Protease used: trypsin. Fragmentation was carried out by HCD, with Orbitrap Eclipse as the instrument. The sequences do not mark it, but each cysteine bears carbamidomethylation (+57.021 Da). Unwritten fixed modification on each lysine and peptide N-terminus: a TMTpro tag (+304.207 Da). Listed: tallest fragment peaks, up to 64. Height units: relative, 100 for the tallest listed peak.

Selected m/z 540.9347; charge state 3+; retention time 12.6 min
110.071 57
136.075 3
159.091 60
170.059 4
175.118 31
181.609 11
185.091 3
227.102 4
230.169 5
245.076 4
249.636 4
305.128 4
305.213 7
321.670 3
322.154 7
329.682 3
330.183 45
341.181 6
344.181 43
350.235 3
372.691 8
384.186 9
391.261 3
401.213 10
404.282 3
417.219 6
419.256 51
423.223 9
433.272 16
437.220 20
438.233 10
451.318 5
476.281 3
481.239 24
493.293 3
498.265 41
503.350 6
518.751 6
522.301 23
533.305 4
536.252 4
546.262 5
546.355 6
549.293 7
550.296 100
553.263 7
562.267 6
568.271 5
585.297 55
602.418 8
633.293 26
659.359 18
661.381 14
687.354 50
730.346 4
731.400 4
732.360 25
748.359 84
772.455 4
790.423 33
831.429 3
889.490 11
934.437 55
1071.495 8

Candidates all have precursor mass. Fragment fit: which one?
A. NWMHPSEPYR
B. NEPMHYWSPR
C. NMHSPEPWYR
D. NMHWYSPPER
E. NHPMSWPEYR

Answer: D
b and y ions matched: 4 for A, 2 for B, 8 for C, 16 for D and 2 for E.

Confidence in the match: very strong
What each peak is: Imm-H at 110.07; Imm-Y at 136.08; Imm-W at 159.09; y1 at 175.12; int(SP) at 185.09; int(PE) at 227.10; y4++ at 249.64; tag ion at 305.21; b3++ at 344.18; y3-NH3 at 384.19; a1 at 391.26; y3 at 401.21; b1 at 419.26; b4++ at 437.22; y4-NH3 at 481.24; y4 at 498.27; b5++ at 518.75; a2 at 522.30; y8++ at 536.25; b2 at 550.30; b6-H2O++ at 553.26; b6++ at 562.27; y5-NH3 at 568.27; y5 at 585.30; a3 at 659.36; b3 at 687.35; y6-H2O at 730.35; y6 at 748.36; y7 at 934.44; y8 at 1071.50